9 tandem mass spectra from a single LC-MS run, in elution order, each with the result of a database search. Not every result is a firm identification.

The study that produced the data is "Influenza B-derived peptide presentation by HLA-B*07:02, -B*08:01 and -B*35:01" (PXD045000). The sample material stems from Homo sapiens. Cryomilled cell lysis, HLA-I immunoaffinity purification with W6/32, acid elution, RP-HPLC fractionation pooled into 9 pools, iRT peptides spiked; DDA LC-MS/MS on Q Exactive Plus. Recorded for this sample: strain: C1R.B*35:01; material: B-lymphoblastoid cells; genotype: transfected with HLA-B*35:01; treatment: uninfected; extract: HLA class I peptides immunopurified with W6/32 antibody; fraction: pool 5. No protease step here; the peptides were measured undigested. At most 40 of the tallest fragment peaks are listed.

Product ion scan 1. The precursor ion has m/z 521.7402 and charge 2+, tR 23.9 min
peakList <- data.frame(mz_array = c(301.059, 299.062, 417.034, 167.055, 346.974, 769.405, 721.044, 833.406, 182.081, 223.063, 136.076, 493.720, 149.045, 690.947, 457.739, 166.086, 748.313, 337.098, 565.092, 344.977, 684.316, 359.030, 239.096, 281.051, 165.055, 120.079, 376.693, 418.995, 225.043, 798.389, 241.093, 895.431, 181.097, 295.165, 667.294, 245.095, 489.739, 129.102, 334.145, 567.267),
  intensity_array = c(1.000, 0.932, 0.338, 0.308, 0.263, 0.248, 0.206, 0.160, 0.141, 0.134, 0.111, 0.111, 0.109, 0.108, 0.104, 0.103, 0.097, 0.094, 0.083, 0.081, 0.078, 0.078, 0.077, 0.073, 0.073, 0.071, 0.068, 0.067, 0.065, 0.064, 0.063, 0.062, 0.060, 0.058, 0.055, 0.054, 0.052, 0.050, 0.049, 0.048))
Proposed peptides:
1. M[Oxidation]PDTRMLY [75%]
Neutral mass: 1041.466 Da
Explained peaks:
136.08 Imm-Y
181.10 b2-CH4SO
182.08 y1
245.10 b2
295.17 y2
489.74 precursor-CH4SO²⁺
684.32 b6-CH4SO
748.31 b6
798.39 y6
895.43 y7

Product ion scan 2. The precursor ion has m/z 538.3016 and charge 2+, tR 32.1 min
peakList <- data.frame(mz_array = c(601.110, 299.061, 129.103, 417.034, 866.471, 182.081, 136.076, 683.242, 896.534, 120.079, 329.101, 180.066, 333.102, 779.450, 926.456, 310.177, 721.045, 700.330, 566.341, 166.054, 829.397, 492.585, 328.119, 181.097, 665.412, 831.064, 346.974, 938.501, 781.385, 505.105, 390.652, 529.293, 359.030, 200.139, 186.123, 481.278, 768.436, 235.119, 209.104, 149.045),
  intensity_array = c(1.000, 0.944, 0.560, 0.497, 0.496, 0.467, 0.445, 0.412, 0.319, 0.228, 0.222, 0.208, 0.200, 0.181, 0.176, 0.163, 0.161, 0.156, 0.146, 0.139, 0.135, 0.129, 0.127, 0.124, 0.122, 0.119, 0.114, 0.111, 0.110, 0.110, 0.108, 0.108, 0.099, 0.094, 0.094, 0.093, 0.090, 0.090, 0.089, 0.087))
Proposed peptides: no reliable match
Neutral mass: 1074.589 Da

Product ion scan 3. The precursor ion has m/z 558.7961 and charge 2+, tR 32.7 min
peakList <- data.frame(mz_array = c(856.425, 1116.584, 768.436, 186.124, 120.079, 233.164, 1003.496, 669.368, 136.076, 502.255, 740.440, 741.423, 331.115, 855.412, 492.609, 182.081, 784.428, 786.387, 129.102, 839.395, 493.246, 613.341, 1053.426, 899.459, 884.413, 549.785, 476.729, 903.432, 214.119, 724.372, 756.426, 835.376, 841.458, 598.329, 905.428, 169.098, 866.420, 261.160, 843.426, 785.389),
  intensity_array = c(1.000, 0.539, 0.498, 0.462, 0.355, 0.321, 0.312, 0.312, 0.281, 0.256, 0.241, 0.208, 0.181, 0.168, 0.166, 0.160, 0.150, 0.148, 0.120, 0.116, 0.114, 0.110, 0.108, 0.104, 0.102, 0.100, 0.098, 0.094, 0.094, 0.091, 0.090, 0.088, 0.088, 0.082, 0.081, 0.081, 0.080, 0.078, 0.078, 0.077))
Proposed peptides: unassigned
Neutral mass: 1115.578 Da

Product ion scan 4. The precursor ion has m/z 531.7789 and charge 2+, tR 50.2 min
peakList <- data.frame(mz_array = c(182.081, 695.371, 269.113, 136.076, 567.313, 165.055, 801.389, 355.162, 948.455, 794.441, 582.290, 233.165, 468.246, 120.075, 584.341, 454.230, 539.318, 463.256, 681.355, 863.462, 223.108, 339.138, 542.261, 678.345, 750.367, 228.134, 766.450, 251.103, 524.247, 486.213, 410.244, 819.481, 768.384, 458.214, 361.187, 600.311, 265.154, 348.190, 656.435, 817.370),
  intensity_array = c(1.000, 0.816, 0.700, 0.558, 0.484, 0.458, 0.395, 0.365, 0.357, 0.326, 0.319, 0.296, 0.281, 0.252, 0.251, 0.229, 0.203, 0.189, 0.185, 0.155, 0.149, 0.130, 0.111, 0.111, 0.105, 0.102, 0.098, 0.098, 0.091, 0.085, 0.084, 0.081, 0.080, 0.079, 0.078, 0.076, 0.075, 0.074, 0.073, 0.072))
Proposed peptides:
1. LPEQVQVSY [95%]
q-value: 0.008 | Neutral mass: 1061.543 Da
Explained peaks:
136.08 Imm-Y
182.08 y1
228.13 int(QV)
251.10 y2-H2O
269.11 y2
355.16 int(PEQ)
454.23 int(PEQV)
468.25 b4
539.32 a5
567.31 b5
582.29 int(PEQVQ)
678.35 b6-NH3
681.36 int(PEQVQV)
695.37 b6
766.45 a7
794.44 b7
863.46 b8-H2O

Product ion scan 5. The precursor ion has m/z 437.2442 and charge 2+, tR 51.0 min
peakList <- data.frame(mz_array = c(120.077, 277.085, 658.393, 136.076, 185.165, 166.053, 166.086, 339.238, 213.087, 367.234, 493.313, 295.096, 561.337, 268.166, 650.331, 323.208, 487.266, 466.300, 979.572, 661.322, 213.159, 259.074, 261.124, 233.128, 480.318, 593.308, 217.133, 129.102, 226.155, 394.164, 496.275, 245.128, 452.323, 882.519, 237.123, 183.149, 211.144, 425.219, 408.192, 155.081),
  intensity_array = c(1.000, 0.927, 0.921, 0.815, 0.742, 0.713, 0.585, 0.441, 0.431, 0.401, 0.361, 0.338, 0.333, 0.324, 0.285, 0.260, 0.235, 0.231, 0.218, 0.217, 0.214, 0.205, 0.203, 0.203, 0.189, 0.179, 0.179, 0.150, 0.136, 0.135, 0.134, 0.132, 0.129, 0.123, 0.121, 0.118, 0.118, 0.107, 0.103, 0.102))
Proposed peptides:
1. IVGPLVEM[Oxidation] [90%]
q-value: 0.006 | Neutral mass: 872.474 Da
Explained peaks:
166.05 y1
185.17 a2
213.16 b2
268.17 int(GPL)
277.09 y2-H2O
295.10 y2
339.24 a4
367.23 b4
394.16 y3
452.32 a5
480.32 b5
661.32 y6

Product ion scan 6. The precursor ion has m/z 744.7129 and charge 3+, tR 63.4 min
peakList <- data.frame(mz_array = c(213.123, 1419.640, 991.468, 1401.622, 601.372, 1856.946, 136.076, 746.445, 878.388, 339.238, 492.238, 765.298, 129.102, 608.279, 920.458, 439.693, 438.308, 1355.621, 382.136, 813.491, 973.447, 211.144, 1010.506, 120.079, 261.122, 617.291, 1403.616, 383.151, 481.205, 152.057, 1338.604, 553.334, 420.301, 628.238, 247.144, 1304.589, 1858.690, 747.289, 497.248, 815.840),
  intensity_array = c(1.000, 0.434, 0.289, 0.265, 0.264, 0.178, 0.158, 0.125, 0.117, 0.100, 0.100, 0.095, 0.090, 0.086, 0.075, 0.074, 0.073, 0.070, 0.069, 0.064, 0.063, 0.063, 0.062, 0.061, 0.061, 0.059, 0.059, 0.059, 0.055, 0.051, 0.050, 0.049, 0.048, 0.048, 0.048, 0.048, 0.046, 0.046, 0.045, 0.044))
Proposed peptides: not identified
Neutral mass: 2231.117 Da

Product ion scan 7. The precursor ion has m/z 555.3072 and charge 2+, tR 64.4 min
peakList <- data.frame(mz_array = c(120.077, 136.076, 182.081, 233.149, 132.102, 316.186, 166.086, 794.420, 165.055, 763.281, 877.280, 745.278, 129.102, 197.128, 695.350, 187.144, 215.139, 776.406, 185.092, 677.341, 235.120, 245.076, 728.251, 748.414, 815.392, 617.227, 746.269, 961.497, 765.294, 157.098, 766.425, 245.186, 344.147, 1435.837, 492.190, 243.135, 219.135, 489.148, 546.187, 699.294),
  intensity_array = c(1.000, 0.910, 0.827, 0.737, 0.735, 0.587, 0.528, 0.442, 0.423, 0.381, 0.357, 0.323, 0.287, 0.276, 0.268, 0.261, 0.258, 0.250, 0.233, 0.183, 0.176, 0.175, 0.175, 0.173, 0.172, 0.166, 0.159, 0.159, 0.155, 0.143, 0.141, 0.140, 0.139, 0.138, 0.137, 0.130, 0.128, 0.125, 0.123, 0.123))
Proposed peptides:
1. HPALFEVPSL [95%]
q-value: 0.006 | Neutral mass: 1108.600 Da
Explained peaks:
132.10 y1
219.14 y2
235.12 b2
316.19 y3
677.34 b6-H2O
695.35 b6
766.43 a7
776.41 b7-H2O
794.42 b7

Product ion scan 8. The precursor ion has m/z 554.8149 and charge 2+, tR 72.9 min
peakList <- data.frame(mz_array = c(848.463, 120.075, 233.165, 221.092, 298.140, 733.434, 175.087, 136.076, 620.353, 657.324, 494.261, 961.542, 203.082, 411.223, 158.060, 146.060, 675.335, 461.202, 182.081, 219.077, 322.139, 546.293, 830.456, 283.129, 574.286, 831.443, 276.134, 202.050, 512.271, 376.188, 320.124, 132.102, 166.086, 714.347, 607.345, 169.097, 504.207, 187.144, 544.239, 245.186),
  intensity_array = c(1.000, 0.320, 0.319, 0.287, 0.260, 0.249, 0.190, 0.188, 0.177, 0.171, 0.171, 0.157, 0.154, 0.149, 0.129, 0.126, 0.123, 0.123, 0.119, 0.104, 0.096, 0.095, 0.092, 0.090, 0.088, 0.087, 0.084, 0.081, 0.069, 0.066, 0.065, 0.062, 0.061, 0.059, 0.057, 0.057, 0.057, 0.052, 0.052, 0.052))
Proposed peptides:
1. FLDLARNIF [50%]
2. FLDLARNLF [50%]
The I/L forms fit the peaks equally well.
Neutral mass: 1107.615 Da
Explained peaks, assuming the first:
166.09 y1
233.17 a2
376.19 b3
546.29 precursor-NH3²⁺
620.35 y5
733.43 y6
830.46 b7
831.44 y7-NH3
848.46 y7
961.54 y8

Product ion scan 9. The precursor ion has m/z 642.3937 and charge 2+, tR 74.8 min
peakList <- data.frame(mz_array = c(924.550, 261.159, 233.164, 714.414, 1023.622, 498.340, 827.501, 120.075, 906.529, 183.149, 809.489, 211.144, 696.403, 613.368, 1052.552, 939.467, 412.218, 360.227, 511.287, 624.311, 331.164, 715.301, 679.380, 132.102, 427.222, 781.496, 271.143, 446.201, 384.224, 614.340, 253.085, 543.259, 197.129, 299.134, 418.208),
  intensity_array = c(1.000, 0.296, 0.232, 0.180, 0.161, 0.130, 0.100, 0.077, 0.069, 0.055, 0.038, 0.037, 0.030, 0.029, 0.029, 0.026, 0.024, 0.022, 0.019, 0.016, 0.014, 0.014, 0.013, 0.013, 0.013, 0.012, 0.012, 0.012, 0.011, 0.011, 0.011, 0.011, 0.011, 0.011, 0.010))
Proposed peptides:
1. FIVPLTDLRIP [99%]
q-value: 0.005 | Neutral mass: 1282.773 Da
Explained peaks:
197.13 int(VP)
211.14 y2-H2O
233.16 a2
261.16 b2
360.23 b3
498.34 y4
613.37 y5
696.40 y6-H2O
714.41 y6
809.49 y7-H2O
827.50 y7
924.55 y8
1023.62 y9